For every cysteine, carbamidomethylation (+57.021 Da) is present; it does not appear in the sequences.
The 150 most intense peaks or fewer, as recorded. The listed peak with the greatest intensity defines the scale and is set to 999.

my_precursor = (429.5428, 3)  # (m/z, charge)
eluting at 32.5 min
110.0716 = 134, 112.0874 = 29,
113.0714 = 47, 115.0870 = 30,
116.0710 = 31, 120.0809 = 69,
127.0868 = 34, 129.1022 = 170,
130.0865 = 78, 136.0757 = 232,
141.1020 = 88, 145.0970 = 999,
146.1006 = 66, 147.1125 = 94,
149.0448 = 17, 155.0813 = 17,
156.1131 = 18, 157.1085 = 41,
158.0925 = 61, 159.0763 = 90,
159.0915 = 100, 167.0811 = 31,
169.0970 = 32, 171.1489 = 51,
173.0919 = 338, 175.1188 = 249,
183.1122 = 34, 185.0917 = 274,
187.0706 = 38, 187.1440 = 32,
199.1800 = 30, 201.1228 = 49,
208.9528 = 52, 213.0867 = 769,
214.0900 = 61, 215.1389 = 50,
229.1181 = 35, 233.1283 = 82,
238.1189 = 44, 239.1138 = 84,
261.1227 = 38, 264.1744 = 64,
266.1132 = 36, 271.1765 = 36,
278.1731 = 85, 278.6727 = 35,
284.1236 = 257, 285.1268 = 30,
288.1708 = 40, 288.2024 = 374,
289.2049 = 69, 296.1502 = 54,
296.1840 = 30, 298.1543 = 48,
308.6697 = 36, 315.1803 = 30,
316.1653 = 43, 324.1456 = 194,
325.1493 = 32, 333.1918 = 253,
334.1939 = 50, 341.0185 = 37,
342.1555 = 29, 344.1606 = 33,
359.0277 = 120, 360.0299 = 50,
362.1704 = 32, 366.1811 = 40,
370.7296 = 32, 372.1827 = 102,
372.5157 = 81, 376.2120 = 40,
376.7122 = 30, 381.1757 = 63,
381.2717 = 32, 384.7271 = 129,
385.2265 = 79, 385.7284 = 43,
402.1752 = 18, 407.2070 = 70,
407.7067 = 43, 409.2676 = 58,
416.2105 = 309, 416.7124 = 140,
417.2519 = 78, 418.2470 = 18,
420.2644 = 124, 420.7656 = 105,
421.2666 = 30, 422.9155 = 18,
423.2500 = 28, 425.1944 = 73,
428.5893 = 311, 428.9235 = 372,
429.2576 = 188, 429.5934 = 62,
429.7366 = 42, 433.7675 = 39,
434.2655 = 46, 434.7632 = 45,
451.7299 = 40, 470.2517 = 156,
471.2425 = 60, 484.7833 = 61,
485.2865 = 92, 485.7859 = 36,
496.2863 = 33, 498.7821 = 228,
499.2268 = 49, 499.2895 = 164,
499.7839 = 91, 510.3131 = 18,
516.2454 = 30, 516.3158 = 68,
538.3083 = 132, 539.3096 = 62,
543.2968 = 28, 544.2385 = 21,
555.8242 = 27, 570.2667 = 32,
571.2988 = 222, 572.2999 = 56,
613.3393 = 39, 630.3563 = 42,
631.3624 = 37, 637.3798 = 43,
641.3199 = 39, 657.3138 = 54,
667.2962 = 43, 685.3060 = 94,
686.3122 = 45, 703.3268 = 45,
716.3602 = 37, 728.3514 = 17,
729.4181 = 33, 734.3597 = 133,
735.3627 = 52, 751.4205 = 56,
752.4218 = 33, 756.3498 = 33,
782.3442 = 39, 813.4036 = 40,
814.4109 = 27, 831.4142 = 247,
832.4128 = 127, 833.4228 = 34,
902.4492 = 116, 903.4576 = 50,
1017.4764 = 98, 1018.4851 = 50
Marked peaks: 147.1125 [y1] | 333.1918 [y2] | 470.2517 [y3] | 571.2988 [y4] | 734.3597 [y5] | 831.4142 [y6] | 416.2105 [y6++] | 902.4492 [y7] | 451.7299 [y7++] | 1017.4764 [y8] | 372.1827 [y9+++] | 173.0919 [b2] | 129.1022 [y1-H2O] | 130.0865 [y1-NH3] | 315.1803 [y2-H2O] | 316.1653 [y2-NH3] | 813.4036 [y6-H2O] | 407.2070 [y6-H2O++] | 155.0813 [b2-H2O] | 145.0970 [a2] | 284.1236 [internal-APD] | 344.1606 [internal-PYT-H2O] | 362.1704 [internal-PYT] | 381.1757 [internal-PDAP] | 402.1752 [internal-YTH] | 425.1944 [internal-THW] | 499.2268 [internal-PYTH] | 544.2385 [internal-PDAPY] | 685.3060 [internal-PYTHW] | 110.0716 [immonium H] | 136.0757 [immonium Y] | 159.0915 [immonium W] | 146.1006 [a2 M+1] | 285.1268 [internal-APD M+1] | 334.1939 [y2 M+1] | 372.5157 [y9+++ M+1] | 407.7067 [y6-H2O++ M+1] | 416.7124 [y6++ M+1] | 572.2999 [y4 M+1] | 686.3122 [internal-PYTHW M+1] | 735.3627 [y5 M+1] | 814.4109 [y6-H2O M+1] | 832.4128 [y6 M+1] | 833.4228 [y6 M+2] | 903.4576 [y7 M+1] | 1018.4851 [y8 M+1]
Proposed sequence: TAPDAPYTHWK
Match confidence: 99%
Modifications: none; Theoretical neutral mass: 1285.6091 Da; Precursor error: -2.0 ppm; Backbone bonds with an ion: 9 of 10; Protein's organism: Homo sapiens; Precursor neutral mass: 1285.607 Da

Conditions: The specimen is from Homo sapiens. Fragmentation technique: HCD.